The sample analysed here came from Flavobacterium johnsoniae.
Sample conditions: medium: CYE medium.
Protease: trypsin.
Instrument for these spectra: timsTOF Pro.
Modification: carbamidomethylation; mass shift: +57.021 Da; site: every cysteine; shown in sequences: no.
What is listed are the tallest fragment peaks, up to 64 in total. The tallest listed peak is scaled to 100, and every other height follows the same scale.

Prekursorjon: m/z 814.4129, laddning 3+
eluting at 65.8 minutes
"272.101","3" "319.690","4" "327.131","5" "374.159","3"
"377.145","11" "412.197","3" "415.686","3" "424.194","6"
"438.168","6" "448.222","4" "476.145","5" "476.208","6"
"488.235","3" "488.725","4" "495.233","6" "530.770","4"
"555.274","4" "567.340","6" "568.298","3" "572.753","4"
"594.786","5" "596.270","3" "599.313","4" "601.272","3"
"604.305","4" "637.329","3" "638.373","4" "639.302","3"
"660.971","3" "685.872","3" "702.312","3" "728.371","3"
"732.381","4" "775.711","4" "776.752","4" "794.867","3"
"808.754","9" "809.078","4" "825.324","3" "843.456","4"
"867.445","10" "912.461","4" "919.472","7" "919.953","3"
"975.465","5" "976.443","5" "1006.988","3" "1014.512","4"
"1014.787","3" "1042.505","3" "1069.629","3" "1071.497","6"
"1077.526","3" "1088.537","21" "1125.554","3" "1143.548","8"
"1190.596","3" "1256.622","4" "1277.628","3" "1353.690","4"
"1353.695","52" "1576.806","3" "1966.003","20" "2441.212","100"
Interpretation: DNFVKNEQLPIEFNDAHAALR - confident, 99%
Formula: C108H165N31O34
Monoisotopic mass: 2440.2135 Da
Precursor error: +1.4 ppm
Bond coverage: 13 of 20
Taxon: Flavobacterium johnsoniae
Order not fixed by the main ion series: D1-F3, N6-E7, N14-D15, H17-A19, L20-R21
Annotated peaks: 319.69: y6 2+, 377.15: b3, 415.69: b7-NH3 2+, 424.19: b7 2+, 448.22: a4, 476.21: b4, 488.24: b8 2+, 567.34: y5, 604.31: b5, 638.37: y6, 867.45: y8, 919.47: y16 2+, 975.47: b8, 1014.51: y9, 1071.50: b9-NH3, 1077.53: b19 2+, 1088.54: b9, 1125.55: y10-H2O, 1143.55: y10, 1256.62: y11, 1353.69: y12, 1576.81: y14-H2O, 1966.00: y17, 2441.21: prec